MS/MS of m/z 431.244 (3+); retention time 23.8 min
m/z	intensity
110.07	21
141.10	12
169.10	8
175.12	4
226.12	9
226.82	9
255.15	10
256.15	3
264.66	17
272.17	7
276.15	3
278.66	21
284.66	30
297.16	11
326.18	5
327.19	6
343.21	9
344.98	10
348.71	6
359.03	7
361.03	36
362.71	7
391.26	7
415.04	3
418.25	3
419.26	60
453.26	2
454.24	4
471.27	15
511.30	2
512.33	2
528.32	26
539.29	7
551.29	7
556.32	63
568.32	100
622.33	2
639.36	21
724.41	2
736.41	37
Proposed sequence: (+304.21)-NHPAPQAPR
Assignment confidence: confident
Modifications: a TMTpro tag on the N-terminus
Elemental formula: C50[13C]7H91N17[15N]2O15
Calculated mass: 1290.7118 Da
Matched intensity: 84%
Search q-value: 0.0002
Neutral mass: 1290.710 Da
Assignments:
ion	m/z
immonium H	110.07
int PA-28	141.10
int PA	169.10
y1	175.12
int PQ	226.12
y2-17	255.15
y2	272.17
y5-17^2+	276.15
b2^2+	278.66
y5^2+	284.66
int APQ	297.16
y3-17	326.18
b3^2+	327.19
y3	343.21
b4^2+	362.71
a1	391.26
b1	419.26
y4-18	453.26
y4-17	454.24
y4	471.27
a2	528.32
b2-17	539.29
y5-17	551.29
b2	556.32
y5	568.32
y6-17	622.33
y6	639.36
b4	724.41
y7	736.41

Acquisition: The peptides come from proteins digested with trypsin. MS used: Orbitrap Fusion Lumos.